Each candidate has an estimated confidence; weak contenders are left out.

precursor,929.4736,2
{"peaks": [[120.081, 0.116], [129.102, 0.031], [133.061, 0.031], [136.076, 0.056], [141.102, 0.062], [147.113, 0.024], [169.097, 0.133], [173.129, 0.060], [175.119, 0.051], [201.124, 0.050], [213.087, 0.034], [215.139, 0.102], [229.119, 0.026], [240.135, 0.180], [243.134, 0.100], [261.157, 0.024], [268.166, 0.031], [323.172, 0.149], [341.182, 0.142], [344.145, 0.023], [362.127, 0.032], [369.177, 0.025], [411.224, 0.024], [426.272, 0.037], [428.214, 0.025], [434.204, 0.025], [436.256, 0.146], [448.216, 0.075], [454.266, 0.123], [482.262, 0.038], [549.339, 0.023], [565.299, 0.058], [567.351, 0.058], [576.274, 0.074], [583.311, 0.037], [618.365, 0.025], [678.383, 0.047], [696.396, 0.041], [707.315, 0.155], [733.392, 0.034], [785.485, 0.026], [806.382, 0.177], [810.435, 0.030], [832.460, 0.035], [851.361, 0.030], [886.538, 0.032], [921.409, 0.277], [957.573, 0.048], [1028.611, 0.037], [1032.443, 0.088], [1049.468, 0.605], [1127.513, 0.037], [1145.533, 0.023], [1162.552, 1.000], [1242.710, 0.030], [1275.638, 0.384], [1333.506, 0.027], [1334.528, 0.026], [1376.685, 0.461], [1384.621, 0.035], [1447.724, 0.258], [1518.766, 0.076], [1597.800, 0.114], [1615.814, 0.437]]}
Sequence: IEPAATIIQDVMQGSER
Conf.: firm
Other contenders: n/a
Elemental formula: C78H132N22O28S
Intensity explained: 80%
Bonds covered: 13 of 16
Fragment ions:
141.102 PA-CO internal
169.097 PA internal
175.119 y1
215.139 a2
240.135 PAA internal
243.134 b2
341.182 PAAT internal
369.177 EPAA internal
411.224 b4
448.216 y4
454.266 a5
482.262 b5
565.299 b6-H2O
567.351 PAATII internal
576.274 y5
583.311 b6
678.383 b7-H2O
696.396 b7
707.315 y6
806.382 y7
921.409 y8
1032.443 y9-NH3
1049.468 y9
1145.533 y10-NH3
1162.552 y10
1275.638 y11
1376.685 y12
1447.724 y13
1518.766 y14
1597.800 y15-H2O
1615.814 y15

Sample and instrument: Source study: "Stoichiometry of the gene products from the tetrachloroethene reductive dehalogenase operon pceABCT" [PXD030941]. Protein cleavage by trypsin. Analysis was carried out on Orbitrap Exploris 480.